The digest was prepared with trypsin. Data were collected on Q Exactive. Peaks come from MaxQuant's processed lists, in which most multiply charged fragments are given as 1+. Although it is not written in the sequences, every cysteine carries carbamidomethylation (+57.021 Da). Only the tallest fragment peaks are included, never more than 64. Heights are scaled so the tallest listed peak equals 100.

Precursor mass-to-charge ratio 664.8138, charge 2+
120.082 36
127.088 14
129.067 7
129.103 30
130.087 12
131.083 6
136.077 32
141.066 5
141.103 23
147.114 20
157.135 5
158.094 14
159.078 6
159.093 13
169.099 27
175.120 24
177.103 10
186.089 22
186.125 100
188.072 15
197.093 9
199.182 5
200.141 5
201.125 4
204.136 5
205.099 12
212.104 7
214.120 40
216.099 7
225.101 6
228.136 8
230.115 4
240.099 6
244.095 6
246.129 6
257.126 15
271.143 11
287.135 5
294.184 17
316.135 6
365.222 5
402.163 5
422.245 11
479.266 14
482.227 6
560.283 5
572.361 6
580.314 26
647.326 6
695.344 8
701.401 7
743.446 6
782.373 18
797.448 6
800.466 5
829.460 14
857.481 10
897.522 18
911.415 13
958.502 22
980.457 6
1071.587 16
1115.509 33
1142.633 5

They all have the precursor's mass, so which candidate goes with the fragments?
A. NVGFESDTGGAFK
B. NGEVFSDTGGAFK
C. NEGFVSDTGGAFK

Choice A, NVGFESDTGGAFK.

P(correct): 0.90
Peaks accounted for: 147.11 y1 | 294.18 y2 | 365.22 y3 | 422.25 y4 | 479.27 y5 | 580.31 y6 | 695.34 y7 | 782.37 y8 | 911.42 y9 | 1115.51 y11 | 214.12 b2 | 271.14 b3 | 129.10 y1-H2O | 130.09 y1-NH3 | 197.09 b2-NH3 | 186.13 a2 | 129.07 int(GA) | 131.08 int(TG-CO) | 141.07 int(TG-H2O) | 159.08 int(TG) | 177.10 int(GF-CO) | 186.09 int(GGA) | 205.10 int(GF) | 216.10 int(TGG) | 287.14 int(TGGA) | 120.08 Imm-F